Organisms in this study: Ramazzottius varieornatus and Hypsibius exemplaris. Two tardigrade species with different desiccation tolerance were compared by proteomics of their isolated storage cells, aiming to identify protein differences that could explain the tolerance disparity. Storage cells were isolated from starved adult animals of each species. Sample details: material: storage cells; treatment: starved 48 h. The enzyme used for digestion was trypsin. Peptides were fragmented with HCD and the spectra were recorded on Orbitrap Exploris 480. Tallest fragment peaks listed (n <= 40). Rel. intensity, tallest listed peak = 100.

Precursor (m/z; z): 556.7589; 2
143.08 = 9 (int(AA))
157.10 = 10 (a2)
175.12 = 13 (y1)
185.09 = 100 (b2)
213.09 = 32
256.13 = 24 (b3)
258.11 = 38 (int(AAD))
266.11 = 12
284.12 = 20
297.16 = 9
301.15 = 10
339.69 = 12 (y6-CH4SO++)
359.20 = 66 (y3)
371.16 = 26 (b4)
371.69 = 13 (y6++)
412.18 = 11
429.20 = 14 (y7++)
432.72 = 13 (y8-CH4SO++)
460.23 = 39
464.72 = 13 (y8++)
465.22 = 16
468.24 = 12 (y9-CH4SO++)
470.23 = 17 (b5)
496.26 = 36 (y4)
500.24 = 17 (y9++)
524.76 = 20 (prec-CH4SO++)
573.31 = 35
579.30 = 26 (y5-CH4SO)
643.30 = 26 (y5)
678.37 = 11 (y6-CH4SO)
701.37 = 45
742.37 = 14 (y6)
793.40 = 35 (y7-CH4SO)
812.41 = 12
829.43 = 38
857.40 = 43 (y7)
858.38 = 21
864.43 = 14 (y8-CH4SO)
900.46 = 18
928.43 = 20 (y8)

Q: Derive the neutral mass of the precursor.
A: 1111.503 Da, obtained as 2 × (m/z − 1.00728).

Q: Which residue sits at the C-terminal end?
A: Arginine, i.e. R.

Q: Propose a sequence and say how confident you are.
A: (ac)-AAADVM(ox)HPSR
Confidence: 0.99
Likely interfering peptide: DPAQQLGNNR/2 at m/z 556.78, with 213.09: b2, 284.12: b3, 412.18: b4, 460.23: y4, 573.31: y5, 701.37: y6, 829.43: y7, 900.46: y8